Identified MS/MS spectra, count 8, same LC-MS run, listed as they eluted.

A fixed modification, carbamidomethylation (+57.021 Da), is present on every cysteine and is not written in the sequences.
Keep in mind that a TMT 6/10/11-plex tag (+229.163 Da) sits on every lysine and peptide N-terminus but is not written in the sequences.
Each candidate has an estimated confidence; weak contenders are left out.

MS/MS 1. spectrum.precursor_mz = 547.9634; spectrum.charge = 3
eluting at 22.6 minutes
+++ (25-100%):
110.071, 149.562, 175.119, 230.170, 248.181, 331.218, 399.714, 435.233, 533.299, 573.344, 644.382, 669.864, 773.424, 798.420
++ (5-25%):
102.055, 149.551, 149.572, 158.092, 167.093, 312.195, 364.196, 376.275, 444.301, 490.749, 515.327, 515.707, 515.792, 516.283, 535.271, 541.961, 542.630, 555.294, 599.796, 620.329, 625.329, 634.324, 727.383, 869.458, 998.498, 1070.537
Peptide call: TLQSNGIIM[Oxidation]YTR - fairly high, 90%
Ion assignments: 230.170 [tag ion], 175.119 [y1], 435.233 [y7^2], 773.424 [b5], 331.218 [b1], 869.458 [y7], 444.301 [b2], 158.092 [y1-NH3], 541.961 [prec-H2O^3], 599.796 [y10^2], 1070.537 [y9]

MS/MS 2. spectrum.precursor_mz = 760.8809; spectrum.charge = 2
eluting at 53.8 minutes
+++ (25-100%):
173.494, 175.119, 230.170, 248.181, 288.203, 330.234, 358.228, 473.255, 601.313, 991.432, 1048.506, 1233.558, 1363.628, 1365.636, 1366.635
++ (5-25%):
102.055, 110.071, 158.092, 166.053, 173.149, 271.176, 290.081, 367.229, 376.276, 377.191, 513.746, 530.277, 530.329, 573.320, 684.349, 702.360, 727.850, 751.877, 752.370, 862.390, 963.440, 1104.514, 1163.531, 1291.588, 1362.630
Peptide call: QDGATCELEIR - high, 99%
Ion assignments: 230.170 [tag ion], 288.203 [y2], 175.119 [y1], 1048.506 [y9], 473.255 [b2], 991.432 [b7], 1233.558 [b9], 358.228 [b1], 601.313 [b4], 330.234 [a1], 1163.531 [y10], 530.329 [y4], 702.360 [b5], 752.370 [prec-NH3^2], 1104.514 [b8], 158.092 [y1-NH3], 862.390 [b6], 271.176 [y2-NH3], 751.877 [prec-H2O^2], 530.277 [b3], 963.440 [a7], 573.320 [a4], 102.055 [imm E], 290.081 [internal-CE], 684.349 [b5-H2O]

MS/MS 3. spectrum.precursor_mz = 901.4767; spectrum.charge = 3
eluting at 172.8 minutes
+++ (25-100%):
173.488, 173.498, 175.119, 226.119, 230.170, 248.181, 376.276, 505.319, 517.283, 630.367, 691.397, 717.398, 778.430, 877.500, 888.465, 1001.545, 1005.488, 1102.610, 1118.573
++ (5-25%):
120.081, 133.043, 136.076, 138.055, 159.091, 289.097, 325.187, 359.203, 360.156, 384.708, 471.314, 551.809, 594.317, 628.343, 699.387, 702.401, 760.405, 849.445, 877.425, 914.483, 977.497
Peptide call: DATLSCQIIGNPTPQVSWEK - high, 99%
Ion assignments: 230.170 [tag ion], 1005.488 [b7], 778.430 [y4], 376.276 [y1], 1102.610 [y7], 630.367 [b4], 717.398 [b5], 226.119 [internal-PQ], 691.397 [y3], 505.319 [y2], 517.283 [b3], 1118.573 [b8], 877.500 [y5], 133.043 [imm C(cam)], 159.091 [imm W], 289.097 [internal-CQ], 699.387 [b5-H2O], 325.187 [internal-PQV], 877.425 [b6], 551.809 [y7^2], 977.497 [a7]

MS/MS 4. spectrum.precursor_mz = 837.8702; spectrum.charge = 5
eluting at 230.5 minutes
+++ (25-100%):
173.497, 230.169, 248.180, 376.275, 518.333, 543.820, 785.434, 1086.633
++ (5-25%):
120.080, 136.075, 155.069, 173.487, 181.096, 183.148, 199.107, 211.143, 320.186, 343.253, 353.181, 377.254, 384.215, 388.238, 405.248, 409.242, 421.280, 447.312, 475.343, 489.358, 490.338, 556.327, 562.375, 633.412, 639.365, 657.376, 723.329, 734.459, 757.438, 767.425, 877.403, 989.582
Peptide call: ASPATQPPPLLPPSATGPDATVGGPAPTPLLPPSATASVK - fairly high, 90%
Ion assignments: 785.434 [b6], 543.820 [y9^2], 1086.633 [y9], 376.275 [y1], 230.169 [tag ion], 518.333 [internal-PPPLL], 562.375 [y3], 405.248 [internal-PPPL], 989.582 [y8], 183.148 [internal-PL-CO], 388.238 [b2], 211.143 [internal-PL], 556.327 [b4], 757.438 [a6], 657.376 [b5], 734.459 [y5], 633.412 [y4], 767.425 [b6-H2O], 475.343 [y2], 409.242 [internal-PTPL], 353.181 [internal-PPSA], 181.096 [internal-PT-H2O], 639.365 [b5-H2O], 199.107 [internal-PT], 421.280 [internal-PPLL]

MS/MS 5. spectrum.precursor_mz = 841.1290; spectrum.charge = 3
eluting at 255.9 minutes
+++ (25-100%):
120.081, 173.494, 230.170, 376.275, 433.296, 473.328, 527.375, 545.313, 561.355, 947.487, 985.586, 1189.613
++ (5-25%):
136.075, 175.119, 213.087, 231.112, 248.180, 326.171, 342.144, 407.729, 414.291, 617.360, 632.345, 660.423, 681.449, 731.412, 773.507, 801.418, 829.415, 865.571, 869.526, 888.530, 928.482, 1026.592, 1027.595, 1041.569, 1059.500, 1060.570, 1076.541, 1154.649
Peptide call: VTDSVTDLEFTVPDLVQGK - high, 99%
Ion assignments: 985.586 [y7], 947.487 [b7], 120.081 [imm F], 230.170 [tag ion], 376.275 [y1], 433.296 [y2], 561.355 [y3], 545.313 [b3], 1189.613 [b9], 213.087 [internal-PD], 731.412 [b5], 326.171 [internal-PDL], 660.423 [y4], 632.345 [b4], 1060.570 [b8], 773.507 [y5], 888.530 [y6]

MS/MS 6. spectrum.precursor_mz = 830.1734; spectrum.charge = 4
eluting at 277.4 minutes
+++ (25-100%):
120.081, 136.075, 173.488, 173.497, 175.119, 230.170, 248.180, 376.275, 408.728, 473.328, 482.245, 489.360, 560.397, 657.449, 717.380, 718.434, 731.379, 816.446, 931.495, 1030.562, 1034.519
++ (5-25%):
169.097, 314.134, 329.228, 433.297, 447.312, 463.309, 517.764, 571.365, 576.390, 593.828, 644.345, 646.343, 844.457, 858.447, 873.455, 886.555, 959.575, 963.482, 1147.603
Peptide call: MGVEAVM[Oxidation]ALLEGTPDTPACVVSLSGNQAVR - fairly high, 90%
Ion assignments: 230.170 [tag ion], 816.446 [b6], 731.379 [y7], 931.495 [y9], 717.380 [b5], 175.119 [y1], 1030.562 [y10], 1034.519 [b8], 644.345 [y6], 646.343 [b4], 1147.603 [b9], 844.457 [y8], 963.482 [b7], 314.134 [internal-TPD]

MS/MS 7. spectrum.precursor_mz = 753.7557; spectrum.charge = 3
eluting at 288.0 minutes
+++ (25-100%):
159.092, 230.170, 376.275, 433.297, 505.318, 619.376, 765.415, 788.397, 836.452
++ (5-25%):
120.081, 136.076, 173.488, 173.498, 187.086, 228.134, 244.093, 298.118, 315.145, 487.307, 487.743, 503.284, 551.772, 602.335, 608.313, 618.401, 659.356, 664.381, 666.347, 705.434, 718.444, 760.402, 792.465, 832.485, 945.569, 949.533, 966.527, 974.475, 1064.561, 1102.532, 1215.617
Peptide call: GLSDGEWQLVLNVWGK - high, 99%
Ion assignments: 788.397 [b6], 619.376 [y3], 159.092 [imm W], 433.297 [y2], 376.275 [y1], 230.170 [tag ion], 1102.532 [b8], 974.475 [b7], 315.145 [internal-WQ], 832.485 [y5], 602.335 [b4], 718.444 [y4], 760.402 [a6], 945.569 [y6], 487.307 [b3], 659.356 [b5], 1215.617 [b9], 228.134 [internal-LN]

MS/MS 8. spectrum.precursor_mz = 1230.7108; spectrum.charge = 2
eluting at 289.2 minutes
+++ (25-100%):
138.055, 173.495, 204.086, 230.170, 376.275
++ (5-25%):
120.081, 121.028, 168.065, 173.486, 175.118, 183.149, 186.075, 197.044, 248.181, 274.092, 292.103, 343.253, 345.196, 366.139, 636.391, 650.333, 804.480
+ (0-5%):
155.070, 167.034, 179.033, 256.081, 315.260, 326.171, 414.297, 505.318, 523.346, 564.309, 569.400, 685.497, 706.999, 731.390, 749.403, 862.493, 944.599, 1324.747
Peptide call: DFASVLTNASPLAVNLLEK - fairly high, 90%
Ion assignments: 230.170 [tag ion], 376.275 [y1], 120.081 [imm F], 650.333 [b4], 345.196 [b1], 862.493 [b6], 505.318 [y2], 944.599 [y6], 731.390 [b5-H2O], 749.403 [b5]

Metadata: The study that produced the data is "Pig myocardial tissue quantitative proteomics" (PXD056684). Organism of origin: Sus scrofa domesticus. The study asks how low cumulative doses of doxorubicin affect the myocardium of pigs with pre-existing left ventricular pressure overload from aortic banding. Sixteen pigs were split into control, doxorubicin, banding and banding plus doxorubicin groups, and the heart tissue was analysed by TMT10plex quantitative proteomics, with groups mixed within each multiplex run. Recorded for this sample: strain: Large White; material: myocardial tissue. Enzyme used for proteolysis: trypsin. Precursors were fragmented using HCD; instrument: Orbitrap Fusion.